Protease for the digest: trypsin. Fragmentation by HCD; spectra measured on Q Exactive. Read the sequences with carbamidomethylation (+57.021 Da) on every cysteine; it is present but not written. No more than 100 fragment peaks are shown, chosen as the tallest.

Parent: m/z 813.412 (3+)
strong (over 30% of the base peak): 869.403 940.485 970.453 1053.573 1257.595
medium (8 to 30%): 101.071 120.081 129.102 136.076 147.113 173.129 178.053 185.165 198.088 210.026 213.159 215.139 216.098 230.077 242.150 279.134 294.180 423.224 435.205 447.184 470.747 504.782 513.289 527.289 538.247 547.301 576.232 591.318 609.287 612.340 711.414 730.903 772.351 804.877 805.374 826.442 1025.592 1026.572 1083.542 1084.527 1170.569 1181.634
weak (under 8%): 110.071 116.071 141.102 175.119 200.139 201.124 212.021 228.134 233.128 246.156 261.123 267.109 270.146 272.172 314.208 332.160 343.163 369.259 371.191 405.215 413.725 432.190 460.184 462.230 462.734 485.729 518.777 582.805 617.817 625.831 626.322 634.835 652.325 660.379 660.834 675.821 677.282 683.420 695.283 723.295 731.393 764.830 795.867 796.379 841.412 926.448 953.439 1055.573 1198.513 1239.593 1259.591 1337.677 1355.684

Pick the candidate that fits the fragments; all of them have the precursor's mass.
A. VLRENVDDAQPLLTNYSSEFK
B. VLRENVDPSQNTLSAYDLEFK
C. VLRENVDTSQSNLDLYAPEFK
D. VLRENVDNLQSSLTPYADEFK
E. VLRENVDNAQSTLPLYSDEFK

VLRENVDNLQSSLTPYADEFK, candidate D. Matched fragment ions of the b and y series: 9 for A, 9 for B, 10 for C, 27 for D and 12 for E.

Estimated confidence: 0.99
Identified fragments:
y1	147.11
y2	294.18
y3	423.22
y4	538.25
y5	609.29
y6	772.35
y7	869.40
y7^2	435.21
y8	970.45
y8^2	485.73
y9	1083.54
y10	1170.57
y11	1257.60
b2	213.16
b3	369.26
b5	612.34
b6	711.41
b7	826.44
b7^2	413.73
b8	940.49
b8^2	470.75
b9	1053.57
b9^2	527.29
b10	1181.63
b10^2	591.32
b11^2	634.84
b12	1355.68
y1-H2O	129.10
y3-H2O	405.22
y11-H2O	1239.59
b8-NH3^2	462.23
b9-NH3^2	518.78
b10-NH3^2	582.81
b11-H2O^2	625.83
b11-NH3^2	626.32
b12-H2O	1337.68
a2	185.17
a6	683.42
int SL-CO	173.13
int QS-H2O	198.09
int NL-CO	200.14
int SL	201.12
int LT	215.14
int QS	216.10
int NL	228.13
int DN	230.08
int PY-CO	233.13
int LQ	242.15
int PY	261.12
int PYA	332.16
int ENV	343.16
int PYAD	447.18
int PYADE	576.23
int PYADEF	723.30
imm Q	101.07
imm F	120.08
imm Y	136.08